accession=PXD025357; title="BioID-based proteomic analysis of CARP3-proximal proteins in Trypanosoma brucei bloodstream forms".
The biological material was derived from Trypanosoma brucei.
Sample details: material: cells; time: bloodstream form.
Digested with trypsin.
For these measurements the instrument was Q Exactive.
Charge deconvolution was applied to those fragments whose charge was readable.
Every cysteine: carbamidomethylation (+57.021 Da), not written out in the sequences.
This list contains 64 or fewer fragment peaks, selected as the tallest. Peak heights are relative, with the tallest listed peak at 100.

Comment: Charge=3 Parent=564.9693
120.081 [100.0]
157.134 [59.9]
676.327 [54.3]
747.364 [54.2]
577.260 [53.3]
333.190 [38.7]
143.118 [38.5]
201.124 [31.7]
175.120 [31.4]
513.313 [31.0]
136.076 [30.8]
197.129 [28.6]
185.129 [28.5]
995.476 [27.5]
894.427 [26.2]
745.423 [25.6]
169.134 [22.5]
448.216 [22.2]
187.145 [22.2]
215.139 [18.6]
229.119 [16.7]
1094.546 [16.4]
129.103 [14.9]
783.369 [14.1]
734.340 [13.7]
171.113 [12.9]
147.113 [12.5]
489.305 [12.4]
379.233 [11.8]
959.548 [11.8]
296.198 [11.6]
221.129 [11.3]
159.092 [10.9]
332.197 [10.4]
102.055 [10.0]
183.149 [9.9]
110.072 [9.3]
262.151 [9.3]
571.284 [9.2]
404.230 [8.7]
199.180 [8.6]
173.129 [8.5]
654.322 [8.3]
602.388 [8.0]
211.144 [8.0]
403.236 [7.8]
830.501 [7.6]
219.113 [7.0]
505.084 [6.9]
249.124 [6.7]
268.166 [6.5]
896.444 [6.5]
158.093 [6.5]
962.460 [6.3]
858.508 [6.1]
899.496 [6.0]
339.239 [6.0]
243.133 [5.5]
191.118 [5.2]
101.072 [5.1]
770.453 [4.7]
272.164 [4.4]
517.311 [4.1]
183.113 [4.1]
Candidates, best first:
1) ALFAPVVTFAVEDASR, 99%
PTMs: none
Calculated monoisotopic mass: 1691.8883 Da
Precursor error: -1.3 ppm
Share of listed intensity explained: 68%
Source protein: DEAD-box RNA helicase Q domain-containing protein (Tb08.28F14.440, Q57W71)
Protein positions: 254-269
Measured neutral mass: 1691.886 Da
Order not fixed by the main ion series: A1-L2, P5-V6
Matched peaks:
imm E	102.06
imm F	120.08
int AV-CO	143.12
a2+	157.13
y1-NH3+	158.09
int PV-CO	169.13
int AV	171.11
int VT-CO	173.13
y1+	175.12
int VT-H2O	183.11
b2+	185.13
int FA-CO	191.12
int PV	197.13
int VT	201.12
int FA	219.11
int TF-CO	221.13
int VE	229.12
int TF	249.12
y2+	262.15
int APV	268.17
int PVV	296.20
b3+	332.20
y3+	333.19
b4+	403.24
y4+	448.22
y5+	577.26
y6+	676.33
y7+	747.36
y8+	894.43
y9+	995.48
y10+	1094.55